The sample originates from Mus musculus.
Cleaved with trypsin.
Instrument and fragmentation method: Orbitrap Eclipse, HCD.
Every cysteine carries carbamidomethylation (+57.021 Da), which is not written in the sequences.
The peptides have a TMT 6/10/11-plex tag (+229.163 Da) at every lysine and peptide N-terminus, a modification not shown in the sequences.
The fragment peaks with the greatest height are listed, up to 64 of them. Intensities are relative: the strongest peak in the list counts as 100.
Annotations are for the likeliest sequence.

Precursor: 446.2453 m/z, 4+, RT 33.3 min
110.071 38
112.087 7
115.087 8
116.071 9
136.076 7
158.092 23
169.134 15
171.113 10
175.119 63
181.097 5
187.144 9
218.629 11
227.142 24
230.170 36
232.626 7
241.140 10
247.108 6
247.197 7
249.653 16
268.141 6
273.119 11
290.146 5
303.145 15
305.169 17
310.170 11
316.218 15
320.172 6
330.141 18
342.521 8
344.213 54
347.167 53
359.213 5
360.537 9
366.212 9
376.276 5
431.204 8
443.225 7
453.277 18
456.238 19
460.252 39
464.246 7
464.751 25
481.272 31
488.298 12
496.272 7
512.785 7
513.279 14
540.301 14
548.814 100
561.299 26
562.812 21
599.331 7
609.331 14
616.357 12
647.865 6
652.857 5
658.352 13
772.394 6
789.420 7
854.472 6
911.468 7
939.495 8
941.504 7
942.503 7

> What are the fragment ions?
175.119 y1, 344.213 b1, 347.167 y3, 460.252 y4, 110.071 immonium H, 230.170 intact tag, 481.272 b2, 561.299 y5, 464.751 b5++, 158.092 y1-NH3, 562.812 b7++, 456.238 b5-NH3++, 453.277 a2, 330.141 y3-NH3, 305.169 b3++, 316.218 a1, 609.331 b3, 513.279 b6++, 658.352 y6, 273.119 y2-NH3, 310.170 b5+++, 241.140 b2++, 171.113 internal-LG, 342.521 b6+++, 136.076 immonium Y, 112.087 immonium R-NH3, 232.626 b2-NH3++, 443.225 y4-NH3, 911.468 b5-NH3, 464.246 b2-NH3, 854.472 y8, 772.394 b4, 320.172 internal-YR, 652.857 b9-H2O++, 290.146 y2

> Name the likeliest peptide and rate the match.
NHQYRPVPTLGDR - confident, 99%

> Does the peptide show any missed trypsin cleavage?
The peptide contains none.

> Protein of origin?
Glycoprotein m6b (Gpm6b, A2AEG6), residues 41 to 53.